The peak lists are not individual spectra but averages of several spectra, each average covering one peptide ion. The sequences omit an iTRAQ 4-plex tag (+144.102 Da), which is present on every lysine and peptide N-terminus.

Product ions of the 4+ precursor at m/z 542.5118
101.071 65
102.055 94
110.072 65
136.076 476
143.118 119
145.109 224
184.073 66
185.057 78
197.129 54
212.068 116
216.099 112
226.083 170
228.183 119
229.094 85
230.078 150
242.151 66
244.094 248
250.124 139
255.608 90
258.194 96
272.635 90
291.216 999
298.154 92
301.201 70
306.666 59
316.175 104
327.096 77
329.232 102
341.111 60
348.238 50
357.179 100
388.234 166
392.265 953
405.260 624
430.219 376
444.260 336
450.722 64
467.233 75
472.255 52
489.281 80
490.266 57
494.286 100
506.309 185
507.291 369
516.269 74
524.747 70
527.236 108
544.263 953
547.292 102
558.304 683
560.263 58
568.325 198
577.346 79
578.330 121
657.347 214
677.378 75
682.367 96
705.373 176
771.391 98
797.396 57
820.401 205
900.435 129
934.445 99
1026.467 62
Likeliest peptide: GNNNINEIQNDDNYNK [0.99]
PTMs: only the fixed ones
Elemental formula: C83[13C]6H139N27[15N]2O34
Monoisotopic mass: 2166.0181 Da
Share of listed intensity explained: 52%
What each peak is: 291.216 [y(1)], 544.263 [b(4)], 405.260 [y(2)], 136.076 [Imm-Y], 430.219 [b(3)], 244.094 [int. NE], 145.109 [cleaved tag], 657.347 [b(5)], 568.325 [y(3)], 226.083 [int. NE-H2O], 388.234 [y(2)-NH3], 230.078 [int. ND], 900.435 [b(7)], 216.099 [int. NE-CO], 527.236 [b(4)-NH3], 316.175 [b(2)], 357.179 [int. INE], 771.391 [b(6)], 682.367 [y(4)], 102.055 [Imm-E], 229.094 [int. NN], 516.269 [a(4)], 242.151 [int. IQ], 101.071 [Imm-Q], 1026.467 [y(7)], 797.396 [y(5)]

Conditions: The origin of the sample is Plasmodium falciparum. Fragmentation mode: HCD.